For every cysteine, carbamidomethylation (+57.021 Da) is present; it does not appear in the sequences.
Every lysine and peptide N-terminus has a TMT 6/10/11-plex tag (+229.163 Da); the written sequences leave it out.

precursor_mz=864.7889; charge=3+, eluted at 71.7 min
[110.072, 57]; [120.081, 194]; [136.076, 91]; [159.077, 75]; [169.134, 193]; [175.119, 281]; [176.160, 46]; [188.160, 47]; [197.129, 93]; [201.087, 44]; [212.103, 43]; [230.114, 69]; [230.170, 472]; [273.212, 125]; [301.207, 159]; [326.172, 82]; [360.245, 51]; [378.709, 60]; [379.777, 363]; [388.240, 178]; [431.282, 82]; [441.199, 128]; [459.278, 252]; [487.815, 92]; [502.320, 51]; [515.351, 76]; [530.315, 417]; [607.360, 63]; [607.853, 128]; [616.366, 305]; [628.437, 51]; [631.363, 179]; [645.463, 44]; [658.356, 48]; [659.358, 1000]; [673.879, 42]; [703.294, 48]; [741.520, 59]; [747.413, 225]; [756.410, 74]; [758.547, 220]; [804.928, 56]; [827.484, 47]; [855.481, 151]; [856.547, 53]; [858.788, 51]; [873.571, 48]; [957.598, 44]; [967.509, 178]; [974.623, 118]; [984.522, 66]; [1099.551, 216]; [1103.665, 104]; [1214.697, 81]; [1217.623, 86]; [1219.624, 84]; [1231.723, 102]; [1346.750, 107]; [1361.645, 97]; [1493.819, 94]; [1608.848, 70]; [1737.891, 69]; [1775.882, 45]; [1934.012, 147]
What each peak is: 120.081 = imm(F), 159.077 = int(SA), 169.134 = int(PV-28), 175.119 = y1, 197.129 = int(PV), 201.087 = int(AE), 212.103 = int(SAA-18), 230.114 = int(SAA), 230.170 = whole tag, 273.212 = a1, 301.207 = b1, 326.172 = int(EPV), 360.245 = a2, 379.777 = y4^2, 388.240 = b2, 431.282 = a3, 441.199 = int(PVED), 459.278 = b3, 487.815 = y6^2, 502.320 = a4, 515.351 = y2-17, 530.315 = b4, 607.360 = y8-18^2, 607.853 = y8-17^2, 616.366 = y8^2, 628.437 = y3-17, 631.363 = a5, 645.463 = y3, 659.358 = b5, 673.879 = y9^2, 703.294 = int(PVEDFD), 741.520 = y4-17, 747.413 = y10^2, 756.410 = b6, 758.547 = y4, 804.928 = y11^2, 827.484 = a7, 855.481 = b7, 856.547 = y5-17, 858.788 = p-18^3, 873.571 = y5, 957.598 = y6-17, 967.509 = y14^2, 974.623 = y6, 984.522 = b8, 1099.551 = b9, 1103.665 = y7, 1214.697 = y8-17, 1231.723 = y8, 1346.750 = y9, 1361.645 = b11, 1493.819 = y10, 1608.848 = y11, 1737.891 = y12, 1934.012 = y14
Assignment: ASAAEPVEDFDQETDLLKR
Reliability: firm
Mods: only the fixed ones
Elemental formula: C107[13C]8H184N26[15N]2O39
Precursor mass error: -1.4 ppm
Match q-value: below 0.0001
Source protein: glutaminase (Gls, Q1RL13)
Organism: Drosophila melanogaster

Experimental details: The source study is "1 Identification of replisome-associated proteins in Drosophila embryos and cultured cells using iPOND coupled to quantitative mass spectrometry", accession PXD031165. The sample originates from Drosophila melanogaster. Proteins were proteolysed with trypsin. Fragmentation method: HCD.